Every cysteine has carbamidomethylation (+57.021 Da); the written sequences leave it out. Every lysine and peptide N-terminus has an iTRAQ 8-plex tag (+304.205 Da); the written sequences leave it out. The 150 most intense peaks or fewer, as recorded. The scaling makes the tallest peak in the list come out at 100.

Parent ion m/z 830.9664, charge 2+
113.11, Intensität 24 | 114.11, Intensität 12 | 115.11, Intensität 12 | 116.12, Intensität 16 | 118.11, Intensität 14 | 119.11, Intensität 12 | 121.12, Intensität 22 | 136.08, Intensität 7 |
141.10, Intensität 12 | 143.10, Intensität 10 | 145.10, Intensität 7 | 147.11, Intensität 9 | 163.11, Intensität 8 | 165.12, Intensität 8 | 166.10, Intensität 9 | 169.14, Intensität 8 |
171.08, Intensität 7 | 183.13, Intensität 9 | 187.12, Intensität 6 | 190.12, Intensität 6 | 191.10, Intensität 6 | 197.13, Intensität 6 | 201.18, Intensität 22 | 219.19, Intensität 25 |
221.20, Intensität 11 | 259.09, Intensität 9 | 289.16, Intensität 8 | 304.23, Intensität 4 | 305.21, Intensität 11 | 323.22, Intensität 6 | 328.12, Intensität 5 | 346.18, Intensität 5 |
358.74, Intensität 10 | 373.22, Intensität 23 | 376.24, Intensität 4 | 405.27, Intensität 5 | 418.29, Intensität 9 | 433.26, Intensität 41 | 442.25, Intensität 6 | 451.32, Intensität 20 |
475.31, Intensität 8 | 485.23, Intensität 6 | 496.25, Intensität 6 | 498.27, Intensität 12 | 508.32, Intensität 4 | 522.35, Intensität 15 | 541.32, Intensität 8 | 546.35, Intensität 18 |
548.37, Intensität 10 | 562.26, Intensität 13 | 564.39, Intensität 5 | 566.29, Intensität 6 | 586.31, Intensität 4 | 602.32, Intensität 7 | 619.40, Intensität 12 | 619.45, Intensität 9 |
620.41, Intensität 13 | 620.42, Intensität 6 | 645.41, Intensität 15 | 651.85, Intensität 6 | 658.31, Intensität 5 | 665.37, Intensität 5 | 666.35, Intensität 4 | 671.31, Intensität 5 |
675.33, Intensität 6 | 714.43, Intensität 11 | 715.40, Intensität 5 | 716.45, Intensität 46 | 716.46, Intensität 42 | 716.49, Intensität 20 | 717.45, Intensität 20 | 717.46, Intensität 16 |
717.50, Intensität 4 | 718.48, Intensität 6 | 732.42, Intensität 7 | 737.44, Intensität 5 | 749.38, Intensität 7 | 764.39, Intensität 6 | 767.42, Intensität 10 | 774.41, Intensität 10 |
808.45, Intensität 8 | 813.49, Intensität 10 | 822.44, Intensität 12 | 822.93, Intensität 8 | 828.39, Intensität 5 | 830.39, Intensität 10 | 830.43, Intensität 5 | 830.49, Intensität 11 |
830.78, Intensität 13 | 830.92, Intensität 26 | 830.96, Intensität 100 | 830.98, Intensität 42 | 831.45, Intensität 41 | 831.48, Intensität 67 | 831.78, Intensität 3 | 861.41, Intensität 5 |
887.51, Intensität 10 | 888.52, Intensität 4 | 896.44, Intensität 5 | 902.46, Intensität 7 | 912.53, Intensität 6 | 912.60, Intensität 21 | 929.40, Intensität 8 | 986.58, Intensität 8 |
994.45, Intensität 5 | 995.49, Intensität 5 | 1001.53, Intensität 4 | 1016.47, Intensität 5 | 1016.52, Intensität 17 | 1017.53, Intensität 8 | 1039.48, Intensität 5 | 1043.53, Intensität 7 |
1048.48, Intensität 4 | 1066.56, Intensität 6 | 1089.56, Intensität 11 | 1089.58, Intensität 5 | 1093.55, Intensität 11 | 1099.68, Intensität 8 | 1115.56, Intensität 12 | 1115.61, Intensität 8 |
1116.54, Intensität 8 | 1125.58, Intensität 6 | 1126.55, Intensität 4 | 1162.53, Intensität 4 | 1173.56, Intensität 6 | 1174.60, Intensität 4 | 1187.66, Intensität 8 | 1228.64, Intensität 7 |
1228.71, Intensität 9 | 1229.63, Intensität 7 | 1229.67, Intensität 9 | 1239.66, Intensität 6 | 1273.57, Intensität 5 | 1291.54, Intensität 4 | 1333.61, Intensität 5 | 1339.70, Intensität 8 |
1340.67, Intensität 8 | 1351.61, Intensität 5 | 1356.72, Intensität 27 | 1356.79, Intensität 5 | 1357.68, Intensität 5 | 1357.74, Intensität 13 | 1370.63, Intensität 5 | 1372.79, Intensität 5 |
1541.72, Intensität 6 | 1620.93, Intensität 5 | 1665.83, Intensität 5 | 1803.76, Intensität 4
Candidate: QLVNQVISGENR
Assignment confidence: confident, 99%
PTMs: only the fixed ones; Calculated monoisotopic mass: 1659.9211 Da; Explained intensity: 26%; Bond coverage: 8 of 11; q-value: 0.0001; Observed mass: 1659.918 Da
Peak identities:
prec^2+	830.96
b1	433.26
tag reporter	113.11
tag reporter	121.12
b2	546.35
y9	1016.52
tag reporter	116.12
b3	645.41
tag reporter	118.11
y5	562.26
tag reporter	119.11
y10	1115.56
tag reporter	114.11
prec-NH3^2+	822.44
tag reporter	115.11
y7	774.41
b5	887.51
b6	986.58
y2	289.16
y9 isotope	1017.53
b7	1099.68
y8	902.46
y11	1228.64
y6	675.33
b10	1372.79
a1	405.27
y6-NH3	658.31
b5 isotope	888.52

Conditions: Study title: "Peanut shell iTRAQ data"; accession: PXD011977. Sample from Arachis hypogaea. Sample conditions: run type: fraction series; material: shell; extract: high-pH reversed-phase peptide fraction; itraq channels: mixed treatment conditions. The proteins had been digested by trypsin. Note that the instrument was TripleTOF 5600.